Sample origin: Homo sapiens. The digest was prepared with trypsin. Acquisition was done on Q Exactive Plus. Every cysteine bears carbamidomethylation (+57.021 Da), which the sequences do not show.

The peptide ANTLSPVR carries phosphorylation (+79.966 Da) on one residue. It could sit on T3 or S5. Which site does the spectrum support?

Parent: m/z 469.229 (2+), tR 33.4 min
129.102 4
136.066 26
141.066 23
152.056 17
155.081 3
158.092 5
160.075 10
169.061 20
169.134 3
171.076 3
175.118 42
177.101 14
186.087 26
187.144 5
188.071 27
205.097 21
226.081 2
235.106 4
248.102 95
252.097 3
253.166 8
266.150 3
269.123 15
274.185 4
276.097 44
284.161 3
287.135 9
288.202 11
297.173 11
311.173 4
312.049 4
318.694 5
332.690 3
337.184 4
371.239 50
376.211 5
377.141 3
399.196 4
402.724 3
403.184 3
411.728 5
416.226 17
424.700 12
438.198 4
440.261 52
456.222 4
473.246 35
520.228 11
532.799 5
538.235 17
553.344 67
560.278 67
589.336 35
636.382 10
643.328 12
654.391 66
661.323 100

The site of modification is S5; the peptide is ANTLS[Phospho]PVR. Localization to S5 is in line with b3 at 287.135 and y4 at 538.235; localization to T3 is not.

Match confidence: 0.99
Ion assignments: a2 158.092, b2-NH3 169.061, y1 175.118, b2 186.087, b3-H2O 269.123, y2 274.185, b3 287.135, y3 371.239, y7-H2O++ 424.700, y4-H3PO4 440.261, y4-H2O 520.228, y4 538.235, y5-H3PO4 553.344, y6-H3PO4 654.391